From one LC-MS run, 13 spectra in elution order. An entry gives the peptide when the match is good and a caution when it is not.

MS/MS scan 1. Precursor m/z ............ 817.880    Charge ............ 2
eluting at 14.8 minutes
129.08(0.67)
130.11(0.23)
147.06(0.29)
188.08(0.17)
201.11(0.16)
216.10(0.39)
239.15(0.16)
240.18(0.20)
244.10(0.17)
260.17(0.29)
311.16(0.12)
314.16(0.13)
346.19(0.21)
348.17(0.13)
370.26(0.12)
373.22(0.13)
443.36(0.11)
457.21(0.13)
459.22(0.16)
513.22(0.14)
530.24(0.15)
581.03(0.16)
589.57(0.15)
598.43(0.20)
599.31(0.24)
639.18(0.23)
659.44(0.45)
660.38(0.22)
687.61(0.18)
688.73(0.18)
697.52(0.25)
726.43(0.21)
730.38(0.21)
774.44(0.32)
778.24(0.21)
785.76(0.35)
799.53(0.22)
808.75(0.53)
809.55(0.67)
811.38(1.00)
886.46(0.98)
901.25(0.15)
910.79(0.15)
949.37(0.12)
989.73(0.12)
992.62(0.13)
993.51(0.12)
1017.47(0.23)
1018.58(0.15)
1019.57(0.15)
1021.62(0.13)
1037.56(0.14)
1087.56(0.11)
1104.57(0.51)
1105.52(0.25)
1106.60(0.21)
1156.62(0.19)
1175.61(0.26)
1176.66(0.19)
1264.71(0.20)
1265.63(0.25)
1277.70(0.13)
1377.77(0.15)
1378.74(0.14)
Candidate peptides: unknown

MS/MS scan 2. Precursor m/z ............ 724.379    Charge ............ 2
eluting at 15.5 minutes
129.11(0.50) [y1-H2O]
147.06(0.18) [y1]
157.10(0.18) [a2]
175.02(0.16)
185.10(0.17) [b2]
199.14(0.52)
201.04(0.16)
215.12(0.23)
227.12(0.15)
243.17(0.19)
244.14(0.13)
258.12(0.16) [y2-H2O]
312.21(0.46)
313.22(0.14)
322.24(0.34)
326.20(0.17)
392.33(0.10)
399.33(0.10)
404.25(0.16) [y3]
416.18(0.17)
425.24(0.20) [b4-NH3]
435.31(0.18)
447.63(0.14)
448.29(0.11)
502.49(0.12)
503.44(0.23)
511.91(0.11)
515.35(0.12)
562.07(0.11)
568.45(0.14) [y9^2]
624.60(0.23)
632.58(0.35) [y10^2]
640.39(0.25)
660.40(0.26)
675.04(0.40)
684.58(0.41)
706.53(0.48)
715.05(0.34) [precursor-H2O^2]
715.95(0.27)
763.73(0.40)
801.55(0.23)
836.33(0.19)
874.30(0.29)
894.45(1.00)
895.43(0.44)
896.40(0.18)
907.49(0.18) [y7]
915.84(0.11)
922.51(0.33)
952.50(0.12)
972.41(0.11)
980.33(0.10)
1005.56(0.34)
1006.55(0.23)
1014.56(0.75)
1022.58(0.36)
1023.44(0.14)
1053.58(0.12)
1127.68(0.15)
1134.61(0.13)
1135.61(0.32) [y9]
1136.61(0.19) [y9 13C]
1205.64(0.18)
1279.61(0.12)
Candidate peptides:
#1 AIQEVFAREQEK, 85%
#2 something else, 15%
Molecular formula: C63H102N18O21
From protein: Pericentrin (Pcnt, P48725)

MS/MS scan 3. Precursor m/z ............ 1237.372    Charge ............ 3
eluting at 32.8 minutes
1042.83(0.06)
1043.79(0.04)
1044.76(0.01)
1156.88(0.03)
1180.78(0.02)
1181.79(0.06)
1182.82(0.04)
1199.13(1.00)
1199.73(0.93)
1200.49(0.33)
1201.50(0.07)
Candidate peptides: no peptide assigned

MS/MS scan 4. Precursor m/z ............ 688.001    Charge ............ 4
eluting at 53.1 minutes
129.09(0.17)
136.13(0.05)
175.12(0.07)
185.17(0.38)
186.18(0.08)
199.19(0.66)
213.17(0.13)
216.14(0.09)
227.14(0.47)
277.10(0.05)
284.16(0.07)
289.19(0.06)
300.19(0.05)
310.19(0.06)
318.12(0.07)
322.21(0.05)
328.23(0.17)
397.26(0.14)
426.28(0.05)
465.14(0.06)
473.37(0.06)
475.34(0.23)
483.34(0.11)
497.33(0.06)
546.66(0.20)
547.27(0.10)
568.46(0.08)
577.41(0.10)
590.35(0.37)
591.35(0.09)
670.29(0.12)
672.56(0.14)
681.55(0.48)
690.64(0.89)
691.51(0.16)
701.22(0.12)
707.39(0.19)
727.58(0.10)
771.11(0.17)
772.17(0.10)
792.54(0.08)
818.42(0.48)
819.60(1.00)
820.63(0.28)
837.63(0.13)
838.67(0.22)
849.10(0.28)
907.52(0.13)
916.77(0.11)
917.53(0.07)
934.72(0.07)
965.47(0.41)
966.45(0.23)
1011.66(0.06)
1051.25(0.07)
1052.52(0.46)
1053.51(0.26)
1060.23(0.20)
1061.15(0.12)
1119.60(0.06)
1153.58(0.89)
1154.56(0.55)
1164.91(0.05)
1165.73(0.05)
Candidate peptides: unassigned

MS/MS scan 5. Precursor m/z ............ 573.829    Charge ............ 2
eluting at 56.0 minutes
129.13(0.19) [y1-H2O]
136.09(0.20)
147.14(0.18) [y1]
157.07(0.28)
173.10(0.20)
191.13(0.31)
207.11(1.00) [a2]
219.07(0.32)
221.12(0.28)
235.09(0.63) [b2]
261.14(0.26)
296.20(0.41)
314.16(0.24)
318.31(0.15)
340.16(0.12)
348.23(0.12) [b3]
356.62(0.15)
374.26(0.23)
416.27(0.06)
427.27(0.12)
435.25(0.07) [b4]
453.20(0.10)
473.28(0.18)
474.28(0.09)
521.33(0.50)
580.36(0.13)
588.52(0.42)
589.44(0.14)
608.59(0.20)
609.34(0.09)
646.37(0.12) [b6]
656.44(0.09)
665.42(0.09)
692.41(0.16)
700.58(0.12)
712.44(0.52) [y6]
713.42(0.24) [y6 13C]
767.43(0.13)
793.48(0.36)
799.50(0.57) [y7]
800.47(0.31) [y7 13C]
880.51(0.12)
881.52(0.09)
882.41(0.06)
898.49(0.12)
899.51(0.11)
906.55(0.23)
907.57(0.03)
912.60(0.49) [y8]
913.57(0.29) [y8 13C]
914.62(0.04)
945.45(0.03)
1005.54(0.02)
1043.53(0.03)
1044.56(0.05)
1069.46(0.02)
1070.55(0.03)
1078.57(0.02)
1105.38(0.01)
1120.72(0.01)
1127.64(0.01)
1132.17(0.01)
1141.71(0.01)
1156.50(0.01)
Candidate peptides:
#1 SFLSPNQILK, 60%
#2 something else, 40%

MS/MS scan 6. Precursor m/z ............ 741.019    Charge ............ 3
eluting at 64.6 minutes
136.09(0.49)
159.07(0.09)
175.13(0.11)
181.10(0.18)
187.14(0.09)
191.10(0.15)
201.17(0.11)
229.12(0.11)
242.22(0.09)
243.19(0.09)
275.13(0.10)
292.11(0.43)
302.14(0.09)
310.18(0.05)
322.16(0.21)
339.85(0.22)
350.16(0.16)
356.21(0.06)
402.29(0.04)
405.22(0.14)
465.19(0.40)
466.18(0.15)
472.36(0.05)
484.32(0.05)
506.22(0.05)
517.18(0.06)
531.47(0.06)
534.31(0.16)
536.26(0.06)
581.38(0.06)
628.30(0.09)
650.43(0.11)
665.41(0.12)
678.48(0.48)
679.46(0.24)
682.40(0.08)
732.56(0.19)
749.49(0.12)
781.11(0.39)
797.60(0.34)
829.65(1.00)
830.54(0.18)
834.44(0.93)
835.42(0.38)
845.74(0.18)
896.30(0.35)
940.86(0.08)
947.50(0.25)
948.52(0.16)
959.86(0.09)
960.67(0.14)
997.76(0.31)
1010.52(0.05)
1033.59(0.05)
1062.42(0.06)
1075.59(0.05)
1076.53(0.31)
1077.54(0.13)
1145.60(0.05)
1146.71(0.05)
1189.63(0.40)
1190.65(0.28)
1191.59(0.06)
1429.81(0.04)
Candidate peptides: unidentified

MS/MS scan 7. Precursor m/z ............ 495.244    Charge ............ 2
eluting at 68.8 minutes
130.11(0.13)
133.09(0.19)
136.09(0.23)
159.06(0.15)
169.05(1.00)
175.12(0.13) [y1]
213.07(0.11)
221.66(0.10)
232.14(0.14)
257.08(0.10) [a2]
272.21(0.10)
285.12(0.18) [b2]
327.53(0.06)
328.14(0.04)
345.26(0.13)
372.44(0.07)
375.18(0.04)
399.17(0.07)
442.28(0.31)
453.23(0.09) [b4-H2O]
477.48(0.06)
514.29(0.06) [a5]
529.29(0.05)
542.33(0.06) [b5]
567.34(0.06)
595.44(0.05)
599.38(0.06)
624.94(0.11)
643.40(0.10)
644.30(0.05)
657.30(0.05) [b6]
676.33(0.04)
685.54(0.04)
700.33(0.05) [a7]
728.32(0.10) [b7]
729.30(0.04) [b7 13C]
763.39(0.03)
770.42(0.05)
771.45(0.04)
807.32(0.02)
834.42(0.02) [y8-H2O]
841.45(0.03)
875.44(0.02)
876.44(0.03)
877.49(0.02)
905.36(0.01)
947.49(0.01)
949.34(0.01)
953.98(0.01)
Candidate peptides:
#1 HFSVADASR, 80%
#2 something else, 20%

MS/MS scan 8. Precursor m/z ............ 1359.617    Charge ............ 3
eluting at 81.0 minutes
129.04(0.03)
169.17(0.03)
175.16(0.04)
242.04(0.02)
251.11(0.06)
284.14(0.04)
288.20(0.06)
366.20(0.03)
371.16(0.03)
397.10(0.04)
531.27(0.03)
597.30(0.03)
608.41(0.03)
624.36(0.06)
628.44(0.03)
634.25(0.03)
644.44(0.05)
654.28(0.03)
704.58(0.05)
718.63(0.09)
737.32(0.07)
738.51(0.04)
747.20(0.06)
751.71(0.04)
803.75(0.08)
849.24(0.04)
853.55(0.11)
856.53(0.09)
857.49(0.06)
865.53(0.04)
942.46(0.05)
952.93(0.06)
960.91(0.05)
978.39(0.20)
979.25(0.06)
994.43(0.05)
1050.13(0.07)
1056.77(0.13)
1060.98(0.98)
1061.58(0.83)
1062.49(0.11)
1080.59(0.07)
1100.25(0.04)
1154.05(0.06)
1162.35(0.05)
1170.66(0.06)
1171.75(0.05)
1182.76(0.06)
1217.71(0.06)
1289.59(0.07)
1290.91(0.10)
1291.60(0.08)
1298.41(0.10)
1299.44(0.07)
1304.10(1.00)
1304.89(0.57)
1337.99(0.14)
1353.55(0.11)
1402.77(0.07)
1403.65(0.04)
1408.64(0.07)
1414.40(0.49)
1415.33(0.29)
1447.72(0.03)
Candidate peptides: none found

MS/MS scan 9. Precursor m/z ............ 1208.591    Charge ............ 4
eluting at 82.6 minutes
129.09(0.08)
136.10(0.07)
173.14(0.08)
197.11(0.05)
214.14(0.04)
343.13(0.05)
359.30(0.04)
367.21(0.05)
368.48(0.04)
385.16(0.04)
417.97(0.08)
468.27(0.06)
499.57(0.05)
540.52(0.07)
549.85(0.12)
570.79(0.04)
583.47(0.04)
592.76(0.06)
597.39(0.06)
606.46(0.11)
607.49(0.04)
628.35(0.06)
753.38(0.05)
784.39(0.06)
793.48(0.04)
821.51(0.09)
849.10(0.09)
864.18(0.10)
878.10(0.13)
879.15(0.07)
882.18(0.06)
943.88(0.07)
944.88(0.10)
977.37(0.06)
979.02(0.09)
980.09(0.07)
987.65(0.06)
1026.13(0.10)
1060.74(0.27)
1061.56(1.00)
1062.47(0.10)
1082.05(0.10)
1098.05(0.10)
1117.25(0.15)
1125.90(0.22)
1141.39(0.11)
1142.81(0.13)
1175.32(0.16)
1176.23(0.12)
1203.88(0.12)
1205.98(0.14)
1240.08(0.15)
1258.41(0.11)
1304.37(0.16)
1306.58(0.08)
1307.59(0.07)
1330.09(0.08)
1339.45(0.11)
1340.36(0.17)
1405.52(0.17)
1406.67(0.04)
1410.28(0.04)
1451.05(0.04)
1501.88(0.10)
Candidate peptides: none found

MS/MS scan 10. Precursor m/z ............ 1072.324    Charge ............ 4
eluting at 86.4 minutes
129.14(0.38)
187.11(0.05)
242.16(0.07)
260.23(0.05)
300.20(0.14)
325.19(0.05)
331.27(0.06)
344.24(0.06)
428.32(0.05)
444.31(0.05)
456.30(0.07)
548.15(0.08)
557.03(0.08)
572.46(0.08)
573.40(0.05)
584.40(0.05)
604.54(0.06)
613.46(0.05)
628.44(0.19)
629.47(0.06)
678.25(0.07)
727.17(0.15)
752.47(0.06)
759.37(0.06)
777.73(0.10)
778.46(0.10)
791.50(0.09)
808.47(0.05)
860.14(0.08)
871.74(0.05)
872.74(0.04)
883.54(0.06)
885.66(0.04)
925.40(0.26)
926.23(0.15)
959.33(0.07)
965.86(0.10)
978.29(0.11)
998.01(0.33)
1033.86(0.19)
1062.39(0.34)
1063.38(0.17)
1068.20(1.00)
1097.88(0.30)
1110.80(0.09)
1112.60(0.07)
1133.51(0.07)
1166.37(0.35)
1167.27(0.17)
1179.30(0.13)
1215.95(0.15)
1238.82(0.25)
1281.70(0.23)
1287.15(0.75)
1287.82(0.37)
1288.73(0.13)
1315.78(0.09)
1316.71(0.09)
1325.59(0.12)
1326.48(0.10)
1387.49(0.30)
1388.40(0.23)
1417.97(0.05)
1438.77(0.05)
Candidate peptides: none found

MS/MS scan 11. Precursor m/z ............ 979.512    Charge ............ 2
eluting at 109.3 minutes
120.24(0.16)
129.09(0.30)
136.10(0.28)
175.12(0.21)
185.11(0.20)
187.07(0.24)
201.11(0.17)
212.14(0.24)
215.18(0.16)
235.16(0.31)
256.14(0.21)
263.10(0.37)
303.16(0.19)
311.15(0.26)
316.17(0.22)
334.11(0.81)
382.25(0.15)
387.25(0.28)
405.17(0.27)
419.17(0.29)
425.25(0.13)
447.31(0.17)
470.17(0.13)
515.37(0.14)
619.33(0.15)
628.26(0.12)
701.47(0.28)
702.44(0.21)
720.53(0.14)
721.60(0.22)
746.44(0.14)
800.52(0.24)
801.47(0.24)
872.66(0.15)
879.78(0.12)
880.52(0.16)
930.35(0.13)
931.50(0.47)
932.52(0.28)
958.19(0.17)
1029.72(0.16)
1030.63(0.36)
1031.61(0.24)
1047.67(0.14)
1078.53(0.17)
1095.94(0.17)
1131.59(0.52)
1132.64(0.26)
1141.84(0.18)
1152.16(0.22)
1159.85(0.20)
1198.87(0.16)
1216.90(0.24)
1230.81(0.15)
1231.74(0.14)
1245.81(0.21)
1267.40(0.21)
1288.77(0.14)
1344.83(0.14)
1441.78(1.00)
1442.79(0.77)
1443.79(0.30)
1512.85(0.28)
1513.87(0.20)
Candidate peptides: no confident match

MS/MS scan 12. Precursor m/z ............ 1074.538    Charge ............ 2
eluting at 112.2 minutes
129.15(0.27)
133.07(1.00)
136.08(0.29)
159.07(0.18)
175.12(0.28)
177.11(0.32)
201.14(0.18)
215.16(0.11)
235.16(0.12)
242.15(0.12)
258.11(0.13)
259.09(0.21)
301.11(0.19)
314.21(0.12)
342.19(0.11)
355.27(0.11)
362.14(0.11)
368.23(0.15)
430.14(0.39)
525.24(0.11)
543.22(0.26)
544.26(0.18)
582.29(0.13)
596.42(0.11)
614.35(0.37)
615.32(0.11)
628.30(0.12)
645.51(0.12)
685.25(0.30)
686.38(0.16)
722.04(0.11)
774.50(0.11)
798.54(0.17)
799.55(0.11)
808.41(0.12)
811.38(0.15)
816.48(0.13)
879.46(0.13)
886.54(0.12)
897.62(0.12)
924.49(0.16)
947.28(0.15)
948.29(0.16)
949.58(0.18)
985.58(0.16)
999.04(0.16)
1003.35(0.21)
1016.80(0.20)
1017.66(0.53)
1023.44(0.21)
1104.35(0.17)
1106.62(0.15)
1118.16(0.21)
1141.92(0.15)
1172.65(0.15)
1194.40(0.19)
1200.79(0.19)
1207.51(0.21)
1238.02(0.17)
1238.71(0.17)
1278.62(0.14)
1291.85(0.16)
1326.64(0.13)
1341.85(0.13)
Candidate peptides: none found

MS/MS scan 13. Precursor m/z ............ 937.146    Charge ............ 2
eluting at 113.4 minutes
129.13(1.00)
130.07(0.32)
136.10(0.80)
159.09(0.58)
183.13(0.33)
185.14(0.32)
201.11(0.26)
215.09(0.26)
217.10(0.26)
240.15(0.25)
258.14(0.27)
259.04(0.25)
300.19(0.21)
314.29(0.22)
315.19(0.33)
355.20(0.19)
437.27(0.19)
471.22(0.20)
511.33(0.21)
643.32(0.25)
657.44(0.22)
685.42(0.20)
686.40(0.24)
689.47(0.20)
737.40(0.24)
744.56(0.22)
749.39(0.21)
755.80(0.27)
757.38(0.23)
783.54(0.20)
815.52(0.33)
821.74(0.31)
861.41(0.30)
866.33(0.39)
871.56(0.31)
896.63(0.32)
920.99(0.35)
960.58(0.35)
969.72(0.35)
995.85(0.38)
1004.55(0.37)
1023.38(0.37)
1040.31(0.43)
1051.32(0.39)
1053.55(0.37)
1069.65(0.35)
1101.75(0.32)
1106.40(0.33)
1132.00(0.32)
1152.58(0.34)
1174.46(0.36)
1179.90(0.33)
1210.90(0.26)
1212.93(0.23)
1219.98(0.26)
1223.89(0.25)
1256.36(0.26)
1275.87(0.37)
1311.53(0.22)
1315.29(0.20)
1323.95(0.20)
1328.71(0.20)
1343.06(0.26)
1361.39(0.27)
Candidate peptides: no peptide assigned

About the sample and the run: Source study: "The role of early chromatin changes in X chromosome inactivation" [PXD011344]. Material from Mus musculus was analysed. Sample details: strain: TX1072 female embryonic stem cell line or derived clone; material: embryonic stem cell nuclear extract; extract: anti-FLAG immunoprecipitation, on-bead digest. Proteins were cut into peptides with trypsin. Instrument used: Orbitrap Fusion. Fragmentation used: HCD. Expect fragment mass errors of up to 0.5 m/z.